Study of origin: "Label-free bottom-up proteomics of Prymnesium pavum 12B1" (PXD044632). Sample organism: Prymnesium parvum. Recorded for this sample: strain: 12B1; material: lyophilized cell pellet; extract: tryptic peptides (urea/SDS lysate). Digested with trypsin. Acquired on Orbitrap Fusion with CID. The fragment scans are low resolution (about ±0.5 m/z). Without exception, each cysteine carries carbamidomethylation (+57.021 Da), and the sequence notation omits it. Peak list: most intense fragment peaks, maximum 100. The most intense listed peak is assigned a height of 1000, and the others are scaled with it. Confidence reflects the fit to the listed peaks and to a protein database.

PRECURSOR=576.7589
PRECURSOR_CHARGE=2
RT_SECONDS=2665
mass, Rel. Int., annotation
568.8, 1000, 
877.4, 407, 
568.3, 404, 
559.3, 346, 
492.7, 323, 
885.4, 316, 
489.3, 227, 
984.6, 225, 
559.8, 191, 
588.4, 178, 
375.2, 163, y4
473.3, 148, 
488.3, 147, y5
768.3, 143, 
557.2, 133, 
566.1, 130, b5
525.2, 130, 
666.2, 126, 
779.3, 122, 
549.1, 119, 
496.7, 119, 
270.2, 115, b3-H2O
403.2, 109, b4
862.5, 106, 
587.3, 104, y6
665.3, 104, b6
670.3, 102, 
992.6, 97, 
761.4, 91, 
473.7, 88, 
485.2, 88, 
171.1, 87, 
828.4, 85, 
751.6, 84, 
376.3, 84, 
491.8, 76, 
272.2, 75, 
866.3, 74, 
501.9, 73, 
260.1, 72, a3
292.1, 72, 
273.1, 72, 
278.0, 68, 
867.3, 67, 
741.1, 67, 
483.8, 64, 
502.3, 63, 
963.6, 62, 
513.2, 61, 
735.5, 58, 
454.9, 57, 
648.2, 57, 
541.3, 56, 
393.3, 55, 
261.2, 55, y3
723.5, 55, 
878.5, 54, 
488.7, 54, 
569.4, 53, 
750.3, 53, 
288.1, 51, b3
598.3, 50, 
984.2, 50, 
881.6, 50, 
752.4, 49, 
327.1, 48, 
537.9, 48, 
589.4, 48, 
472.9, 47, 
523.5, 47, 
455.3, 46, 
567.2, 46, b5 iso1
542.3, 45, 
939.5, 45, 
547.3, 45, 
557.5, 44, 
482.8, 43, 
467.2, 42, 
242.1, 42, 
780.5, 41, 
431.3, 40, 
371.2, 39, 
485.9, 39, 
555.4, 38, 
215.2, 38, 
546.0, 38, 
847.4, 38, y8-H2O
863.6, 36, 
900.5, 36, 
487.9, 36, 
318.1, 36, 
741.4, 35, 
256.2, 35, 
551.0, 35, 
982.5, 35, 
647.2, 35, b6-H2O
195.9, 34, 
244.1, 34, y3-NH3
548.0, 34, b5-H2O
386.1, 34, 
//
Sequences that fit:
* DGDDYVINGGK (fairly confident)
Formula: C48H73N13O20
Cleavages seen: 6 of 10
Protein: Acyl-CoA dehydrogenase (AB1Y20_011597, A0AB34IK87)
Protein's organism: Prymnesium parvum
Measured neutral mass: 1151.503 Da
Order taken from the database: D1-D3, G9-K11